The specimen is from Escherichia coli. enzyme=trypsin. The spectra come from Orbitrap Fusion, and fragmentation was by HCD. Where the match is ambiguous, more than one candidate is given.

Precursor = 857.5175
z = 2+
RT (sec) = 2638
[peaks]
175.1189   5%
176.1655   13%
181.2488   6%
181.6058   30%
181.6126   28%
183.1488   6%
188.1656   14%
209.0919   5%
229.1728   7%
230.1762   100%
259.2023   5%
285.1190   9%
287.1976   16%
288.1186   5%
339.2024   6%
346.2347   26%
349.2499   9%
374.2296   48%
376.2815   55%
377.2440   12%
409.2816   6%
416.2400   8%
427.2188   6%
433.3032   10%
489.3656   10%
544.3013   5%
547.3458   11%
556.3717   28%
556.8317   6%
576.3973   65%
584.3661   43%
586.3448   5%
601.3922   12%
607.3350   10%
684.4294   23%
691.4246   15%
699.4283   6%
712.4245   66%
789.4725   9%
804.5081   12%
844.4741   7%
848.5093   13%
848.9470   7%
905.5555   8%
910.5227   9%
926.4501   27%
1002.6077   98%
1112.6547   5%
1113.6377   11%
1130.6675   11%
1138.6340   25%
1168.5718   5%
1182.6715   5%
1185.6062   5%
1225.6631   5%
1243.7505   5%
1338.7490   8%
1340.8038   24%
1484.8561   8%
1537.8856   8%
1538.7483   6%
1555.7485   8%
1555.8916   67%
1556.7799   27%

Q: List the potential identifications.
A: [TMT6plex]-GSPIQPTLDSLK[TMT6plex] 0.99

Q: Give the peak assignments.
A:
mz,ion
259.20,a(1)
287.20,b(1)
339.20,int. PIQ
346.23,a(2)
374.23,b(2)
376.28,y(1)
427.22,int. PTLD
489.37,y(2)
556.37,a(4)
556.83,y(8)-18^2
576.40,y(3)
584.37,b(4)
684.43,a(5)
691.42,y(4)
712.42,b(5)
804.51,y(5)
848.51,p-18^2
905.56,y(6)
910.52,b(7)
1002.61,y(7)
1112.65,y(8)-18
1113.64,y(8)-17
1130.67,y(8)
1138.63,b(9)
1225.66,b(10)
1243.75,y(9)
1338.75,b(11)
1340.80,y(10)

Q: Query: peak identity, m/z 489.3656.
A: Identity of m/z 489.3656: y(2) - the last 2 residues (LK), charge 1+.

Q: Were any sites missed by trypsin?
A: No, none.